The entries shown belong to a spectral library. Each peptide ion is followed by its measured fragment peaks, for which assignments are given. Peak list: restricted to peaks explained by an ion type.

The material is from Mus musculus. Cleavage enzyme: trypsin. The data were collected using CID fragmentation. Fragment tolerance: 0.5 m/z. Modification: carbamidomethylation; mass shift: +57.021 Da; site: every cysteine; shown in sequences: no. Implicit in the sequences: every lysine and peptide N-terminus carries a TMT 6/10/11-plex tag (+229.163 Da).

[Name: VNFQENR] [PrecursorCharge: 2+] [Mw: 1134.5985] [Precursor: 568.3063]
mass | relative abundance | assignment
175.1 | 0.032 | y1
272.1 | 0.151 | y2-NH3
289.2 | 0.489 | y2
301.2 | 0.056 | a1
329.2 | 0.100 | b1
400.2 | 0.027 | y3-H2O
418.1 | 0.022 | y3
443.2 | 0.101 | b2
529.2 | 0.021 | y4-NH3
559.6 | 1.000 | parent-H2O 2+
562.1 | 0.109 | a3
590.2 | 0.096 | b3
591.2 | 0.017 | b3 isotope
693.2 | 0.048 | y5
718.2 | 0.192 | b4
719.2 | 0.026 | b4 isotope
807.1 | 0.190 | y6
808.1 | 0.043 | y6 isotope
847.3 | 0.931 | b5
961.4 | 0.197 | b6
Match probability: 0.98

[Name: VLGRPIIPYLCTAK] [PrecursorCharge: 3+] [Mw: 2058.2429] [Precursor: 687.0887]
mass | relative abundance | assignment
376.2 | 0.393 | y1
433.4 | 0.152 | b6 2+
447.2 | 0.398 | y2
489.9 | 0.627 | b7 2+
541.3 | 0.444 | y7 2+
548.2 | 0.338 | y3
619.9 | 0.379 | b9 2+
638.2 | 0.145 | b4-NH3
655.4 | 0.391 | b4
676.6 | 0.887 | b10 2+
681.4 | 0.722 | parent-H2O 3+
708.2 | 0.641 | y4
806.9 | 0.329 | b12 2+
809.4 | 0.217 | y12 2+
842.6 | 0.225 | b13 2+
866.2 | 1.000 | y13 2+
978.5 | 0.250 | b7
1081.3 | 0.309 | y7
Match probability: 0.99

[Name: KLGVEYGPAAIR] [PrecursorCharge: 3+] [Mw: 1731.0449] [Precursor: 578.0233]
mass | relative abundance | assignment
271.0 | 0.032 | y2-NH3
294.3 | 0.106 | b1 2+
350.7 | 0.124 | b2 2+
379.3 | 0.278 | b3 2+
428.8 | 0.345 | b4 2+
479.3 | 0.097 | y9-H2O 2+
493.2 | 1.000 | b5 2+
527.4 | 0.262 | y5
571.9 | 0.412 | parent-H2O 3+
573.3 | 0.041 | y11 2+
584.2 | 0.225 | y6
603.3 | 0.479 | b7 2+
687.3 | 0.640 | b9 2+
722.9 | 0.960 | b10 2+
747.1 | 0.304 | y7
779.5 | 0.394 | b11 2+
876.2 | 0.216 | y8
877.2 | 0.042 | y8 isotope
985.4 | 0.049 | b5
1032.4 | 0.074 | y10
1145.4 | 0.034 | y11
Match probability: 0.99